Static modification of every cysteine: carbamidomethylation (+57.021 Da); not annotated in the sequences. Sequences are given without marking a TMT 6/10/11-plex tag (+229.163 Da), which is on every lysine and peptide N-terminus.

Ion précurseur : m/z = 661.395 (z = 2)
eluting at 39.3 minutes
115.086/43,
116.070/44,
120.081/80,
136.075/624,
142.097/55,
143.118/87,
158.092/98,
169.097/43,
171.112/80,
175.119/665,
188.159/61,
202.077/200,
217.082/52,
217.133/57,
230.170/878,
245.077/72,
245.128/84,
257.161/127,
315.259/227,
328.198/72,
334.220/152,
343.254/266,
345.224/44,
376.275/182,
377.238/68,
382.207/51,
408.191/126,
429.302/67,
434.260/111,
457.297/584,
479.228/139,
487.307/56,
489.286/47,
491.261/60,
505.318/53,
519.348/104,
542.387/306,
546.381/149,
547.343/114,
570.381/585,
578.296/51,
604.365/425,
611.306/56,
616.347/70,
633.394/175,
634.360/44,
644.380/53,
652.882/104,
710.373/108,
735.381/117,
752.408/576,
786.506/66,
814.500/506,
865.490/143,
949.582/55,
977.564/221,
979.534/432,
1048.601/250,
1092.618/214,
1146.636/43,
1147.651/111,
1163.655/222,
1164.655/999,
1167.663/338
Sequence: LNIPFYAVR - 99%
Elemental formula: C61[13C]4H101N14[15N]O14
Monoisotopic mass: 1320.7757 Da
Explained intensity: 63%
Backbone bonds with an ion: 7 of 8
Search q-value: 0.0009
Precursor neutral mass: 1320.775 Da
Cleavage: one end was not made by the enzyme
Order taken from the database: P4-F5
Peak assignments: y(1) 175.119; y(3) 345.224; y(6) 752.408; y(7) 865.490; y(8) 979.534; b(1) 343.254; b(2) 457.297; b(3) 570.381; b(5) 814.500; b(6) 977.564; b(7) 1048.601; y(1)-NH3 158.092; y(2)-NH3 257.161; y(3)-NH3 328.198; y(4)-NH3 491.261; y(6)-NH3 735.381; a(1) 315.259; a(2) 429.302; a(3) 542.387; a(5) 786.506; precursor-NH3^2+ 652.882; internal AV-CO 143.118; internal AV 171.112; internal PF-CO 217.133; internal PF 245.128; internal PFY 408.191; internal PFYA 479.228; internal PFYAV 578.296; Imm-F 120.081; Imm-Y 136.075; whole tag 230.170

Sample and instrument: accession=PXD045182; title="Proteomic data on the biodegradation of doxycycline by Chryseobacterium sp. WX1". Sample origin: Chryseobacterium sp. P567. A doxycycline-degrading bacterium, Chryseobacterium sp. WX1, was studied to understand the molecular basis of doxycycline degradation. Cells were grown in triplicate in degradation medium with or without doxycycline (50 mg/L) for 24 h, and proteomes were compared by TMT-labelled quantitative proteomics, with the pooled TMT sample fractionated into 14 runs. The sample: strain: WX1; material: cells; time: 24 h; medium: doxycycline degradation medium. Digestion: trypsin. MS instrument: Orbitrap Exploris 480 | fragmentation: HCD.